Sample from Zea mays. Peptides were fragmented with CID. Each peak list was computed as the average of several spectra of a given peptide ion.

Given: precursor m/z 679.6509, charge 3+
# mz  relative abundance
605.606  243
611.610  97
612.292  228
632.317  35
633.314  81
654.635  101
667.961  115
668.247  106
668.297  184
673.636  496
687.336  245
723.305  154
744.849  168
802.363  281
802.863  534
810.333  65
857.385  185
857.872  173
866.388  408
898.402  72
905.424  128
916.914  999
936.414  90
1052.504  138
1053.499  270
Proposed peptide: GFTQDDAHIFC[Carbamidomethyl]LEDQIK (0.99)
Modifications: carbamidomethylation on C11
Chemical formula: C89H133N23O30S
Calculated mass: 2035.9309 Da
Peak identities: 916.91 -> y_15 2+, 802.86 -> y_13 2+ iso1, 673.64 -> prec-H2O 3+, 866.39 -> y_14 2+, 802.36 -> y_13 2+, 687.34 -> y_11 2+, 857.39 -> y_14-H2O 2+, 857.87 -> y_14-NH3 2+, 744.85 -> y_12 2+, 1052.50 -> y_8, 905.42 -> y_7, 611.61 -> y_15 3+, 632.32 -> y_5